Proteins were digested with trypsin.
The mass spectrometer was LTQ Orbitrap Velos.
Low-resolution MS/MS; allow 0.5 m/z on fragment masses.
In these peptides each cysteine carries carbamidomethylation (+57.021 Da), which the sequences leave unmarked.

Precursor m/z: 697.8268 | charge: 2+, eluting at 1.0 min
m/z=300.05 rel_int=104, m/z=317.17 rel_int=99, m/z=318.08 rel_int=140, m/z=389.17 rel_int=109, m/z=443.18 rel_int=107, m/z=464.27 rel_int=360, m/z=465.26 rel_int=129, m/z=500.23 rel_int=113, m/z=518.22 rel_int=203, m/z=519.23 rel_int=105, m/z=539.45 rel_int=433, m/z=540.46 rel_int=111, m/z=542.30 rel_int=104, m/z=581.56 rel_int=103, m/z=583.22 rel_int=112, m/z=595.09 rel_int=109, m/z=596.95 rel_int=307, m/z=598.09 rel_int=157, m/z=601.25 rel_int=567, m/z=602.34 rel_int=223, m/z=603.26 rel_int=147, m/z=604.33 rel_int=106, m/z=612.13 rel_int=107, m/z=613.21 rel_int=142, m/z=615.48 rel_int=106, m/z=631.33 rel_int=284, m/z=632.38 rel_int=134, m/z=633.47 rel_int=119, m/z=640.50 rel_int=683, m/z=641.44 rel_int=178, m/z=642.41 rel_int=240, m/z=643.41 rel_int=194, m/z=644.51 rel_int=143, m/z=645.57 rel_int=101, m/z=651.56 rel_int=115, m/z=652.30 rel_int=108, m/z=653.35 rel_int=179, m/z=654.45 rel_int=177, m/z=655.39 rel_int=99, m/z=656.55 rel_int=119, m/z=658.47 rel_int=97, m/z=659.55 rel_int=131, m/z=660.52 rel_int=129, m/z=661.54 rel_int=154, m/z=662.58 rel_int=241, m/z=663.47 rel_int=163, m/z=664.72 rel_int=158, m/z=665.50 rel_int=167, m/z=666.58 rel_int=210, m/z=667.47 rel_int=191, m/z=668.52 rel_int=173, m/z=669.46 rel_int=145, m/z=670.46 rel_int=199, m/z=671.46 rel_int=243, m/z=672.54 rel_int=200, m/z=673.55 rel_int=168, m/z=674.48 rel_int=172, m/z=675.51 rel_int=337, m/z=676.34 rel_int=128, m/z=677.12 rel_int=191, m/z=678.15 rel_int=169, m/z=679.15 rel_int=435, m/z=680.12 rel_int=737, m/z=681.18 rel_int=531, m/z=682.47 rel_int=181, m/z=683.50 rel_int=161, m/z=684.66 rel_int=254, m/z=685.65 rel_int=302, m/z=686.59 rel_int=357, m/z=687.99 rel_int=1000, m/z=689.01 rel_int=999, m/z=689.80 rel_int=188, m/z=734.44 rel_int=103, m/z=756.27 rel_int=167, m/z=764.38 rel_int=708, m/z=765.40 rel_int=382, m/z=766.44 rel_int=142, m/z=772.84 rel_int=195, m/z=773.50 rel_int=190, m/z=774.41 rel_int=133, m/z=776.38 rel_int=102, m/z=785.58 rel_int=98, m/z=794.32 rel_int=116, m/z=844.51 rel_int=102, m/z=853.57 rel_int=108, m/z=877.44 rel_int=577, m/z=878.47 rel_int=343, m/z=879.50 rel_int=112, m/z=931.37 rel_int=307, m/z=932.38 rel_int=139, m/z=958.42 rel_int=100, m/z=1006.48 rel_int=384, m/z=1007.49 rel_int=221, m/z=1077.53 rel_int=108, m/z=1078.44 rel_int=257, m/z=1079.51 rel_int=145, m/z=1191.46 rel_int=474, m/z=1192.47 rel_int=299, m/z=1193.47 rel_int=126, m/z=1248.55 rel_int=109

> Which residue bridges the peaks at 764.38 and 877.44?
The gap comes to 113.06. The residue that fits is leucine or isoleucine (L/I), residue mass 113.08.

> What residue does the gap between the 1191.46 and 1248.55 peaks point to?
The spacing comes out at 57.09. That corresponds to glycine (G), residue mass 57.02.

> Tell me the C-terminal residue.
Residue: lysine (K).

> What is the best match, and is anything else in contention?
DSDAELYHFIGK
Conf.: 99%

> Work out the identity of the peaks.
  317.17 y3
  464.27 y4
  601.25 y5
  764.38 y6
  877.44 y7
  1006.48 y8
  1077.53 y9
  539.45 y9++
  596.95 y10++
  640.50 y11++
  318.08 b3
  389.17 b4
  518.22 b5
  794.32 b7
  931.37 b8
  1078.44 b9
  1191.46 b10
  1248.55 b11
  300.05 b3-H2O
  613.21 b6-H2O
  465.26 y4 iso1
  602.34 y5 iso1
  765.40 y6 iso1
  878.47 y7 iso1
  932.38 b8 iso1
  1007.49 y8 iso1
  1079.51 b9 iso1

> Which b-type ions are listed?
b3, b4, b5, b7, b8, b9, b10 and b11.

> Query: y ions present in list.
y3, y4, y5, y6, y7, y8, y9, y10 and y11.